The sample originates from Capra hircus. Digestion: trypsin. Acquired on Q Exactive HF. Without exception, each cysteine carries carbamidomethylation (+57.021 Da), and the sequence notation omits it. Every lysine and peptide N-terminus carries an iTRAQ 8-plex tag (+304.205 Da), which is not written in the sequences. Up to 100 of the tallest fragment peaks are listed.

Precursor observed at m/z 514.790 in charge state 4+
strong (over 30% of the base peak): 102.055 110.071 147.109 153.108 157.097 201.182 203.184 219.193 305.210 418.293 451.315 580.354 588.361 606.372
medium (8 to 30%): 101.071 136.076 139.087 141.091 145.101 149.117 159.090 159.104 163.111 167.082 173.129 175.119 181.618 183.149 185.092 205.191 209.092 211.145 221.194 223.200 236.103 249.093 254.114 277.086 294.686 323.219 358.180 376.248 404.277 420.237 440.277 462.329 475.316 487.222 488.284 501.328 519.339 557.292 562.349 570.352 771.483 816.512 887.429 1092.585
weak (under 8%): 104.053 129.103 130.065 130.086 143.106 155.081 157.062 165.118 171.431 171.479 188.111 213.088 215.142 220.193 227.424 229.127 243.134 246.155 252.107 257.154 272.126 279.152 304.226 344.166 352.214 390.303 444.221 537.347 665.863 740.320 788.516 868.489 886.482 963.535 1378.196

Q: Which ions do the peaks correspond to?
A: 451.315 is y1, 418.293 is b1, 580.354 is y2, 305.210 is cleaved tag, 606.372 is b3, 102.055 is imm. E, 588.361 is b3-H2O, 816.512 is b5, 501.328 is b2-H2O, 562.349 is y2-H2O, 519.339 is b2, 487.222 is int. PLM[+15.9949]E, 1092.585 is b7, 104.053 is imm. M, 390.303 is a1, 788.516 is a5, 963.535 is b6

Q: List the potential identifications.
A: ITSPLM[+15.9949]EPSSIEK
Conf.: 99%

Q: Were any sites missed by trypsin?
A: There are none.

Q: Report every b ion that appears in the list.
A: b1, b2, b3, b5, b6 and b7.